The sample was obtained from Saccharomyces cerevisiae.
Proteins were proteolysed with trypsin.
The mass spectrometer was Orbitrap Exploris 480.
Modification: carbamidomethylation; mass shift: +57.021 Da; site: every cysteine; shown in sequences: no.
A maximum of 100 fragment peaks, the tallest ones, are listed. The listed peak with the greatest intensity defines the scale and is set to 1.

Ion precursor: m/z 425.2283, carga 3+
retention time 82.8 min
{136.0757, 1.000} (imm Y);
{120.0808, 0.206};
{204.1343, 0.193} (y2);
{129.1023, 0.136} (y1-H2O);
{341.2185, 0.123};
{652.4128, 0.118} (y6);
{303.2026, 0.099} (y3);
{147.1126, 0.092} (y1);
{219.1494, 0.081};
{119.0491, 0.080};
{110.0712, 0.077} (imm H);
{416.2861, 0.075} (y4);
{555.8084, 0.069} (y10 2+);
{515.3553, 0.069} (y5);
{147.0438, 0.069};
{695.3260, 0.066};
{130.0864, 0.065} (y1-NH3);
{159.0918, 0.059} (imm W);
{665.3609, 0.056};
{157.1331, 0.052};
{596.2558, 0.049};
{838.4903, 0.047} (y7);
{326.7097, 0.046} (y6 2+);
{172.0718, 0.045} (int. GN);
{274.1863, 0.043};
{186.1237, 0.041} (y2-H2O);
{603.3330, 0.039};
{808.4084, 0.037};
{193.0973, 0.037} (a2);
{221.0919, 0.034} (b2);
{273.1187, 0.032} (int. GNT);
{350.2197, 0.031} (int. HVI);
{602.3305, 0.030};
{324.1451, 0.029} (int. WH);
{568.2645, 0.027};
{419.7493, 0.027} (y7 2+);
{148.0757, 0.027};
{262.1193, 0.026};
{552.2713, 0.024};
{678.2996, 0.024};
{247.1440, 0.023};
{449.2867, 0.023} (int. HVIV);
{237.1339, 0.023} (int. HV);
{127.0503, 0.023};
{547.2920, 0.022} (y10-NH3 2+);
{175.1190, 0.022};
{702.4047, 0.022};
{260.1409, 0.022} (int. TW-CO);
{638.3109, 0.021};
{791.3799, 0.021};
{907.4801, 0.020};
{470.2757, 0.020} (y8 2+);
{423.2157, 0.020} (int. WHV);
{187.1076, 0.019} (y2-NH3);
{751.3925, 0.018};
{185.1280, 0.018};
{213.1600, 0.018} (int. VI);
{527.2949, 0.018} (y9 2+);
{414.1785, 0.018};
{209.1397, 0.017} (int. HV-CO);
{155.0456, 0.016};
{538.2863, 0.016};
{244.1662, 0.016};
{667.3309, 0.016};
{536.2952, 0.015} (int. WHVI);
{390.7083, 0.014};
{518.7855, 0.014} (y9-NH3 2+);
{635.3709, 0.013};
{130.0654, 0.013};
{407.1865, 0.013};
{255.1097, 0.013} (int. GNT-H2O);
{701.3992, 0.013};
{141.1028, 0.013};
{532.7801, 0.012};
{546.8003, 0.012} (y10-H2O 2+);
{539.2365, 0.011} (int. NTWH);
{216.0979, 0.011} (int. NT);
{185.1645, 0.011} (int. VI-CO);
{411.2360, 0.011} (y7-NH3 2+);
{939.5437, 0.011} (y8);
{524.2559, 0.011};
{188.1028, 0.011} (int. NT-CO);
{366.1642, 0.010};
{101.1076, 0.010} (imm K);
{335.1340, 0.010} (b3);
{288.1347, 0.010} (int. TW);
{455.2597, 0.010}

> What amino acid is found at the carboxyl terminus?
The residue is lysine (K).

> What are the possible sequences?
YGNTWHVIVGK
ID confidence: very strong
Runners-up: none close

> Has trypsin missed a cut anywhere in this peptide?
No site was missed.